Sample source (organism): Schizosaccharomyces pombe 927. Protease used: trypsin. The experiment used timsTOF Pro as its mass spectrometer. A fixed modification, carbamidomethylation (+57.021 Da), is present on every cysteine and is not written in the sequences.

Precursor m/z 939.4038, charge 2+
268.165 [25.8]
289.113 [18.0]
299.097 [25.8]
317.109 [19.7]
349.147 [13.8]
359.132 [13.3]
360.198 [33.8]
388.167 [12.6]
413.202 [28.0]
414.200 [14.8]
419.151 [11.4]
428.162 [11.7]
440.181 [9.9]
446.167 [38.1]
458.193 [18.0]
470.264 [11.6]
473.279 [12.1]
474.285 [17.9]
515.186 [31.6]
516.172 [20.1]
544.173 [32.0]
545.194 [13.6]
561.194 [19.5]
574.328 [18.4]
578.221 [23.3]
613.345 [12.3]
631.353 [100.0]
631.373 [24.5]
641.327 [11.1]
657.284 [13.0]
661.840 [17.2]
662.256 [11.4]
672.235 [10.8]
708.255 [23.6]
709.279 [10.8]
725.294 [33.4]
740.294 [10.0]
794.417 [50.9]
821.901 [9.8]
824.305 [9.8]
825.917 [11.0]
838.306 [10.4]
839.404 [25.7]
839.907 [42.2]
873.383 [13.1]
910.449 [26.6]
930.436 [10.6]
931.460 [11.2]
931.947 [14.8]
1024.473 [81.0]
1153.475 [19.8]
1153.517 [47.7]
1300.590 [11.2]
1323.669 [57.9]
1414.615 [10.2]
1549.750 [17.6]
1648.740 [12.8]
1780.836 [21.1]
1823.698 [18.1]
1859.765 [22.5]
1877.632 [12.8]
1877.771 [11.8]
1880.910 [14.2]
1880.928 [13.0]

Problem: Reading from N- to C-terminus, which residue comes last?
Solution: Arginine, written R.

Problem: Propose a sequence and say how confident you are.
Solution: DNSFNFEDDYGTLANR [99%]

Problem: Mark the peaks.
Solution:
| m/z | ion |
|---|---|
| 289.113 | a3+ |
| 299.097 | b3-H2O+ |
| 317.109 | b3+ |
| 360.198 | y3+ |
| 446.167 | b4-H2O+ |
| 473.279 | y4+ |
| 561.194 | b5-NH3+ |
| 574.328 | y5+ |
| 578.221 | b5+ |
| 613.345 | y6-H2O+ |
| 631.353 | y6+ |
| 708.255 | b6-NH3+ |
| 725.294 | b6+ |
| 794.417 | y7+ |
| 873.383 | y15-NH3++ |
| 1024.473 | y9+ |
| 1153.517 | y10+ |
| 1300.590 | y11+ |
| 1414.615 | y12+ |
| 1648.740 | y14+ |

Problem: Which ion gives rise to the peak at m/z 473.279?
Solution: m/z 473.279 is due to y4+, that is, the last 4 residues (LANR), charge 1+.

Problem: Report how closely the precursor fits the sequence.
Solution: The error is +3.5 ppm relative to the theoretical m/z of 939.4005.